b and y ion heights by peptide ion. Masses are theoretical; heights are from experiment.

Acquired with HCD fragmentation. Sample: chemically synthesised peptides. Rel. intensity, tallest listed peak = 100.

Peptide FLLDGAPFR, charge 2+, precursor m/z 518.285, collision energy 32
175.119 ... 3.3 = y1;
261.160 ... 42.9 = b2;
322.187 ... 0.4 = y2;
374.244 ... 1.5 = b3;
388.208 ... 1.2 = y7^2;
419.240 ... 14.5 = y3;
444.751 ... 0.6 = y8^2;
489.271 ... 1.2 = b4;
490.277 ... 4.3 = y4;
547.299 ... 56.9 = y5;
662.326 ... 55.4 = y6;
775.410 ... 100.0 = y7;
888.494 ... 8.6 = y8

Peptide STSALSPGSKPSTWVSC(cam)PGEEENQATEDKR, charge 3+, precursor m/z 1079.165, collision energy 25
175.119 ... 13.2 = y1;
303.214 ... 45.1 = y2;
347.156 ... 21.1 = b4;
418.241 ... 5.4 = y3;
424.217 ... 9.9 = y7^2;
460.240 ... 23.7 = b5;
481.239 ... 6.4 = y8^2;
547.272 ... 32.3 = b6;
547.283 ... 32.3 = y4;
648.331 ... 15.3 = y5;
694.346 ... 5.1 = b14^2;
719.368 ... 12.2 = y6;
743.880 ... 11.6 = b15^2;
751.840 ... 97.7 = y13^2;
787.396 ... 4.8 = b16^2;
831.855 ... 31.4 = y14^2;
875.371 ... 31.4 = y15^2;
916.473 ... 8.0 = b10;
924.905 ... 5.3 = y16^2;
961.470 ... 8.8 = y8;
1073.491 ... 100.0 = b21^2;
1160.511 ... 24.9 = y20^2;
1201.606 ... 6.8 = b13;
1219.555 ... 13.0 = y10;
1294.582 ... 31.4 = b25^2;
1296.585 ... 13.6 = y23^2;
1345.106 ... 97.2 = b26^2;
1345.112 ... 97.2 = y24^2;
1388.628 ... 52.7 = y25^2;
1445.170 ... 9.3 = y26^2;
1486.754 ... 7.3 = b15;
1502.672 ... 45.3 = y13;
1573.786 ... 7.3 = b16;
1733.816 ... 14.7 = b17

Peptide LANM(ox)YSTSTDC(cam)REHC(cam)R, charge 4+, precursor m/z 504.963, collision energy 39
175.119 ... 30.8 = y1;
185.128 ... 9.9 = b2;
299.171 ... 21.7 = b3;
306.466 ... 3.1 = y6^3;
335.150 ... 9.7 = y2;
344.808 ... 1.3 = y7^3;
379.180 ... 1.4 = y5^2;
446.207 ... 17.0 = b4;
459.195 ... 100.0 = y6^2;
472.209 ... 16.6 = y3;
516.709 ... 13.5 = y7^2;
567.232 ... 17.2 = y8^2;
601.251 ... 9.5 = y4;
609.270 ... 2.6 = b5;
610.748 ... 45.6 = y9^2;
635.254 ... 1.4 = y15^3;
661.272 ... 31.1 = y10^2;
704.788 ... 25.6 = y11^2;
757.352 ... 1.4 = y5;
786.320 ... 10.6 = y12^2